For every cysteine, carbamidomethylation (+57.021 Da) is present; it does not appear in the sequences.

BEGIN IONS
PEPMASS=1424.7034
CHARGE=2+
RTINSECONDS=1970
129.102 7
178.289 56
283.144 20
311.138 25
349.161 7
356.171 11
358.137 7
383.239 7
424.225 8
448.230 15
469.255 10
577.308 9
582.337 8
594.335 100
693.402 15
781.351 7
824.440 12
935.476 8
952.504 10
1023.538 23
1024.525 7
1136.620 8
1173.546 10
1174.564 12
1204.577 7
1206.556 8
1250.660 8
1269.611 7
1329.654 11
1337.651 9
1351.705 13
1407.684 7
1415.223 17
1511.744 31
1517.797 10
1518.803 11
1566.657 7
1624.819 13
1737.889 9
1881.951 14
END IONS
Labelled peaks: y3 +HVK = 383.239, y5 +PN = 594.335, y6 +V = 693.402, y7 +M = 824.440, y8 +Q = 952.504, y9 +A = 1023.538, y10 +I = 1136.620, y11 +N = 1250.660, y12 +T = 1351.705, y13 +C = 1511.744, y14 +I = 1624.819, y15 +L = 1737.889, y17 +GS = 1881.951, y23(2+) = 1269.611, b2 +FY = 311.138, b3 +I = 424.225, b7 = 781.351, b12 = 1337.651, y1-H2O = 129.102, y5-NH3 = 577.308, y8-NH3 = 935.476, y22-NH3(2+) = 1204.577, b11-H2O = 1206.556, a2 = 283.144, int(PNH) = 349.161, int(QGGD) = 358.137, int(VPNH) = 448.230
Interpretation: FYIQGGDWGSLICTNIAQMVPNHVK (0.99)
Modified residues: only the fixed ones
Formula: C128H194N34O36S2
Calculated mass: 2847.3836 Da
Mass error: +3.0 ppm
Explained intensity: 70%
Cleavages seen: 16 of 24
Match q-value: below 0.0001
Protein match: Epoxide hydrolase 1 (Ephx1, Q9D379)
Position in protein: 220-244
Taxon: Mus musculus
Measured neutral mass: 2847.392 Da

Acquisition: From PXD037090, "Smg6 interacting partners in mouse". The sample under study is from Mus musculus. The sample: material: chromatoid body from testis; genotype: Smg6 germ-cell conditional knockout (Ngn3-Cre); extract: DDX4 immunoprecipitation (chromatoid body isolation). Proteins were subjected to digestion with trypsin. The fragmentation method was HCD, and the measurements were made on LTQ Orbitrap Elite.